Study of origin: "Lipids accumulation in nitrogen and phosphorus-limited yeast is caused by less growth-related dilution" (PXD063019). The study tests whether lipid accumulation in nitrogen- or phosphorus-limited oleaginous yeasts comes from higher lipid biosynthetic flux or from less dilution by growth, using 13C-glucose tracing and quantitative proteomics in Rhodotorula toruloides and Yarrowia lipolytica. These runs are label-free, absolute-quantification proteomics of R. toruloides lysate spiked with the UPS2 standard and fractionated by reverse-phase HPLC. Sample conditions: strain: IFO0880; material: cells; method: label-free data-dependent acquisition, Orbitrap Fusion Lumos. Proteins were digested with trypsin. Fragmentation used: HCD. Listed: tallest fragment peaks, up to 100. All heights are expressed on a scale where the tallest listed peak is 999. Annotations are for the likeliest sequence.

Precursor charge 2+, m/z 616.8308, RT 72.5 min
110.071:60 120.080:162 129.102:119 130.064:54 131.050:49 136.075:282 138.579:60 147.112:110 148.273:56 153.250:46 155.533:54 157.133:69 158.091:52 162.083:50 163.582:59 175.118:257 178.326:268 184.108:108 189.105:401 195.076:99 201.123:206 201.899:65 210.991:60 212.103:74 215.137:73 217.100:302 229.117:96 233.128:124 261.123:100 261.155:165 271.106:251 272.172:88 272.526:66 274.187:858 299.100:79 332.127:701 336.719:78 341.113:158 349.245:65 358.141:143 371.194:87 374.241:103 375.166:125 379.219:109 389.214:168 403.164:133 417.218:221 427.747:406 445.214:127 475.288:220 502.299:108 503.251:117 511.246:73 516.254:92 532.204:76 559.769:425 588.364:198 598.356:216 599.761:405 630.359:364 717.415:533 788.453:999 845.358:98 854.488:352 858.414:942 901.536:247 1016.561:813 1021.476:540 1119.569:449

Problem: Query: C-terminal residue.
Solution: That is lysine (K).

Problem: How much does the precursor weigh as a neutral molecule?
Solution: A neutral mass of 1231.647 Da follows from (m/z − 1.00728) × 2.

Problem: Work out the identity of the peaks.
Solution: {"y1-H2O": 129.102, "y1": 147.112, "a2": 189.105, "b2": 217.100, "y2": 261.155, "b3": 332.127, "y3": 374.241, "int(CDLA)": 403.164, "a4": 417.218, "b4": 445.214, "y4": 475.288, "b5": 516.254, "y5": 588.364, "y6": 717.415, "y7": 788.453, "y8": 901.536, "y9": 1016.561, "y10": 1119.569}

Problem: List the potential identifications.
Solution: LCDLAEITLNK [99%]

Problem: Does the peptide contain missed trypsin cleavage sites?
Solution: Count: 0.

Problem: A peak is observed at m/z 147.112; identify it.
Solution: The ion y1 accounts for m/z 147.112: the last residue (K), charge 1+.

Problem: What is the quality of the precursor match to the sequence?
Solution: Error -1.0 ppm vs. calculated m/z 616.8314.